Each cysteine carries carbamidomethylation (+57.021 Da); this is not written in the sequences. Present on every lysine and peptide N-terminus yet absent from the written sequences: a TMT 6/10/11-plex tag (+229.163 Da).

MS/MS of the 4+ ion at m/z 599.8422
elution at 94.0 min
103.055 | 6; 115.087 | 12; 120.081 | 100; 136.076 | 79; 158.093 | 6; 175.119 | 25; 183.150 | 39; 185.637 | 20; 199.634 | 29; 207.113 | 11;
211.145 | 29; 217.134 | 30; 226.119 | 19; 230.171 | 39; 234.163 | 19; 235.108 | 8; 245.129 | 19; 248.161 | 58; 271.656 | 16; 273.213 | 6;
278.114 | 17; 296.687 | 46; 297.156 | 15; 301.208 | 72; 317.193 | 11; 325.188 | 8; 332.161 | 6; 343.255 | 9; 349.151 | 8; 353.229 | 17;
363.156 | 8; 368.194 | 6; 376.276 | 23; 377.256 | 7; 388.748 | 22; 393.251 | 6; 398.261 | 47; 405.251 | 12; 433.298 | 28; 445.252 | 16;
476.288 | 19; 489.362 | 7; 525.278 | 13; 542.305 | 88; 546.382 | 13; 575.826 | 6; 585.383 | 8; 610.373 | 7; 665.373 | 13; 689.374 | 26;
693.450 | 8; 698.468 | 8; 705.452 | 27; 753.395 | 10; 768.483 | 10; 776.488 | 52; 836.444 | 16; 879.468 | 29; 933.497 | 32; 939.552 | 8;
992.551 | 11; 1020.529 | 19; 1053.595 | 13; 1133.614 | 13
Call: APPPIAYNPLLSPFFPQAAR
Est. probability: 99%
Also possible: n/a
Elemental formula: C113[13C]4H175N26[15N]O27; Monoisotopic mass: 2395.3255 Da; Precursor mass error: +5.9 ppm; From protein: Synaptopodin 2-like protein (Synpo2l, Q8BWB1); Species: Mus musculus
Identified fragments: y1 at 175.119, y3 at 317.193, y4 at 445.252, y5 at 542.305, y5++ at 271.656, y6 at 689.374, y7 at 836.444, y8 at 933.497, y9 at 1020.529, y10 at 1133.614, b1 at 301.208, b2 at 398.261, b5 at 705.452, b6 at 776.488, b7 at 939.552, b8 at 1053.595, y1-NH3 at 158.093, y5-NH3 at 525.278, a1 at 273.213, int PI-CO at 183.150, int AY-CO at 207.113, int PI at 211.145, int PF-CO at 217.134, int PQ at 226.119, int AY at 235.108, int PF at 245.129, int YN at 278.114, int PQA at 297.156, int NPL at 325.188, int SPF at 332.161, int AYN at 349.151, int PQAA at 368.194, int PPPI at 405.251, int PPPIA at 476.288, F immonium at 120.081, Y immonium at 136.076, whole tag at 230.171

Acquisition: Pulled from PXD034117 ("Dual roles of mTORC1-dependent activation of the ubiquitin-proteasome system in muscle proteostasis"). The biological material was derived from Mus musculus. The sample: material: skeletal muscle. The enzyme used for digestion was trypsin. Spectra from Q Exactive HF.